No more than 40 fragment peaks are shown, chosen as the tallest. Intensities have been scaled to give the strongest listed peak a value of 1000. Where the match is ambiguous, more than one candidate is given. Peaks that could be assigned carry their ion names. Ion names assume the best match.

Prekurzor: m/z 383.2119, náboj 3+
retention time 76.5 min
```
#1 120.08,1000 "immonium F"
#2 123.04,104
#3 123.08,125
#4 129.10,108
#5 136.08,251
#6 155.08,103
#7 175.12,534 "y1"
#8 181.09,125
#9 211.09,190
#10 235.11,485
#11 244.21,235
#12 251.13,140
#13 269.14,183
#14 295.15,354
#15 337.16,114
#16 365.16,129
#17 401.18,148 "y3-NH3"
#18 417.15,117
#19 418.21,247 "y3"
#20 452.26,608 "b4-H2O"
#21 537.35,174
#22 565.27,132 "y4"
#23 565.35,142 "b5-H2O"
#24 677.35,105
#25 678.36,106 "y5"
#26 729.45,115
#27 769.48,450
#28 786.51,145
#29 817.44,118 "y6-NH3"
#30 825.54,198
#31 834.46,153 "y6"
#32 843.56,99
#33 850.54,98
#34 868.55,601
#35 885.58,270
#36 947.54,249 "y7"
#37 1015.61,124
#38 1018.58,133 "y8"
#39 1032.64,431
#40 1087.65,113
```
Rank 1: EALRLFQDR
How sure: almost certain, 99%
Runners-up: nothing close
Calculated monoisotopic mass: 1146.6146 Da
Share of listed intensity explained: 39%
Backbone bonds with an ion: 7 of 8
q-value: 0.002
Source protein: Cytoplasmic dynein 1 heavy chain 1 (DYNC1H1, Q14204)
Protein positions: 2828-2836
Taxon: Homo sapiens

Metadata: Taxonomy: Homo sapiens. Recorded for this sample: material: lung tumor tissue; clinical group: non-small cell lung carcinoma; extract: MHC class I immunoprecipitation (W6/32), eluted peptides. No digest: the peptides were measured without adding a protease. Mass spectrometer used: orbitrap.